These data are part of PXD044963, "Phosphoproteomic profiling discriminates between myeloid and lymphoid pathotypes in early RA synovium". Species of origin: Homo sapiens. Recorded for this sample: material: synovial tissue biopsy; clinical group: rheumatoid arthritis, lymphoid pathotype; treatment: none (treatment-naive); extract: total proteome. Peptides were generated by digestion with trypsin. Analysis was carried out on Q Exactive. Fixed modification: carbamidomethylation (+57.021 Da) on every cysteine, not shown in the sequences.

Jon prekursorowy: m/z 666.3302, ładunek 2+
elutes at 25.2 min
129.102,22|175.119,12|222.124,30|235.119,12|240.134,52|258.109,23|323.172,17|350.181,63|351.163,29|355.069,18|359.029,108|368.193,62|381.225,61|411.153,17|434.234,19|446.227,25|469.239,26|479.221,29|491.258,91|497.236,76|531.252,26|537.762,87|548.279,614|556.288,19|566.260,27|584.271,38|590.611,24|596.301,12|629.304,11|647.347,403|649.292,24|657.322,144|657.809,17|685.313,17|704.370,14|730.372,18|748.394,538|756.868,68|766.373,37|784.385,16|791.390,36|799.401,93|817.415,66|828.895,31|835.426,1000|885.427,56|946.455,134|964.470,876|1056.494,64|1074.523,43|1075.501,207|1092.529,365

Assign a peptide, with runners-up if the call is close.
(pyro)-QKQESTVGGGTTR [0.99]

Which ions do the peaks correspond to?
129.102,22 ?|175.119,12 y1|222.124,30 b2-H2O|235.119,12 ?|240.134,52 b2|258.109,23 int QE|323.172,17 ?|350.181,63 b3-H2O|351.163,29 b3-NH3|355.069,18 ?|359.029,108 ?|368.193,62 b3|381.225,61 ?|411.153,17 ?|434.234,19 y4|446.227,25 ?|469.239,26 a4|479.221,29 b4-H2O|491.258,91 y5|497.236,76 b4|531.252,26 y6-NH3|537.762,87 y11-H2O++|548.279,614 y6|556.288,19 ?|566.260,27 b5-H2O|584.271,38 b5|590.611,24 ?|596.301,12 ?|629.304,11 ?|647.347,403 y7|649.292,24 ?|657.322,144 p-H2O++|657.809,17 ?|685.313,17 b6|704.370,14 ?|730.372,18 ?|748.394,538 y8|756.868,68 ?|766.373,37 b7-H2O|784.385,16 b7|791.390,36 ?|799.401,93 ?|817.415,66 y9-H2O|828.895,31 ?|835.426,1000 y9|885.427,56 ?|946.455,134 y10-H2O|964.470,876 y10|1056.494,64 b11|1074.523,43 y11-H2O|1075.501,207 y11-NH3|1092.529,365 y11